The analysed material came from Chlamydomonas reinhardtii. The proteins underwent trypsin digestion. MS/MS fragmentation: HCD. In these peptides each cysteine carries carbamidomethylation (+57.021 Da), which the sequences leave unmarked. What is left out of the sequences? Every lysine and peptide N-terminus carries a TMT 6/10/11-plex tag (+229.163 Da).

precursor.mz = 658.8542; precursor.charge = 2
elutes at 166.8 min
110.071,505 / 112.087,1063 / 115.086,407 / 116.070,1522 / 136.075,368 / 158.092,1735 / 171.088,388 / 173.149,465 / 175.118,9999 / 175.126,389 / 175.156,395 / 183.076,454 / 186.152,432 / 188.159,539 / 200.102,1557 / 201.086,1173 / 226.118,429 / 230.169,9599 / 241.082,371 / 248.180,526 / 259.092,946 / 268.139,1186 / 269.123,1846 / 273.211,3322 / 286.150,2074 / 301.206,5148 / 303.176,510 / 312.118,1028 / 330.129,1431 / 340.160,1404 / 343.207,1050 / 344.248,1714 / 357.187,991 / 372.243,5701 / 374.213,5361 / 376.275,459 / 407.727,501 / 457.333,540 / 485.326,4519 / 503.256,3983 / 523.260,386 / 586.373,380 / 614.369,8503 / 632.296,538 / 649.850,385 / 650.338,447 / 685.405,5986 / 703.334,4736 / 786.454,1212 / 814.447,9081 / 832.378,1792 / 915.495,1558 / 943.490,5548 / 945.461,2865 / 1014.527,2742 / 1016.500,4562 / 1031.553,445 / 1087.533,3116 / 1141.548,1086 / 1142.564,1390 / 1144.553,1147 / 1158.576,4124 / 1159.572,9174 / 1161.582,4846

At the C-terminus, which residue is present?
The residue is arginine (R).

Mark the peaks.
* 112.087 = R-NH3 immonium
* 158.092 = y1-NH3
* 175.118 = y1
* 183.076 = internal EA-H2O
* 200.102 = internal AQ
* 201.086 = internal EA
* 230.169 = tag ion
* 241.082 = internal EE-H2O
* 259.092 = internal EE
* 273.211 = a1
* 286.150 = y2-NH3
* 301.206 = b1
* 303.176 = y2
* 312.118 = internal EAE-H2O
* 330.129 = internal EAE
* 344.248 = a2
* 357.187 = y3-NH3
* 372.243 = b2
* 374.213 = y3
* 457.333 = a3
* 485.326 = b3
* 503.256 = y4
* 586.373 = a4
* 614.369 = b4
* 632.296 = y5
* 649.850 = precursor-H2O(2+)
* 650.338 = precursor-NH3(2+)
* 685.405 = b5
* 703.334 = y6
* 786.454 = a6
* 814.447 = b6
* 832.378 = y7
* 915.495 = a7
* 943.490 = b7
* 945.461 = y8
* 1014.527 = b8
* 1016.500 = y9

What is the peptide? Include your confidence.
{"AALEAEEAQR": 0.99}

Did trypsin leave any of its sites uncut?
No.